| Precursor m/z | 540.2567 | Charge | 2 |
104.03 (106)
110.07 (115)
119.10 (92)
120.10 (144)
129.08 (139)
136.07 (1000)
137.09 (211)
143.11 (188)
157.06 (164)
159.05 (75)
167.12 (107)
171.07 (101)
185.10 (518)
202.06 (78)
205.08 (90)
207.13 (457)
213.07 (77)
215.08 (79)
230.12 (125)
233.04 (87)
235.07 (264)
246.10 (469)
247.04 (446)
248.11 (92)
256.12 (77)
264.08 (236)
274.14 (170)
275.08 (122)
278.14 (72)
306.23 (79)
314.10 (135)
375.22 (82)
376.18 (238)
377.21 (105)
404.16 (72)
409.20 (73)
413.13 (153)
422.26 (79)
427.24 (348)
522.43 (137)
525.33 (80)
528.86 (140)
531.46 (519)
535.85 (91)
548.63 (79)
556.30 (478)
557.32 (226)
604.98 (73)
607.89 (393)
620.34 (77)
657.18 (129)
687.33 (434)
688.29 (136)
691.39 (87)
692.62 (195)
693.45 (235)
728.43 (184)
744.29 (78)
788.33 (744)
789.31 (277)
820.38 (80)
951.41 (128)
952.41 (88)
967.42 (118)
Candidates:
1. QYTMELER(+10.01) (0.99)
Calculated mass: 1078.4993 Da
Precursor mass error: -0.4 ppm
Protein match: UDP-N-acetylglucosamine--peptide N-acetylglucosaminyltransferase 110 kDa subunit (OGT, O15294)
Position in protein: 1011-1018
Organism: Homo sapiens
Observed mass: 1078.499 Da
Assigned peaks: immonium M = 104.03 | immonium Y = 136.07 | y1-H2O = 167.12 | y1 = 185.10 | a2 = 264.08 | b2-H2O = 274.14 | y2 = 314.10 | b3-H2O = 375.22 | b3-NH3 = 376.18 | y3-H2O = 409.20 | y3 = 427.24 | precursor-H2O^2+ = 531.46 | y4 = 556.30 | y4 isotope = 557.32 | y5 = 687.33 | y5 isotope = 688.29 | y6 = 788.33 | y6 isotope = 789.31 | y7 = 951.41 | y7 isotope = 952.41

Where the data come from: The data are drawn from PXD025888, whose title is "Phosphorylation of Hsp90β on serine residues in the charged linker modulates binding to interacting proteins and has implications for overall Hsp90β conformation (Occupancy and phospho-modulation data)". The sample comes from Homo sapiens. Mass spectrometer: Orbitrap Fusion. Expect fragment mass errors of up to 0.5 m/z.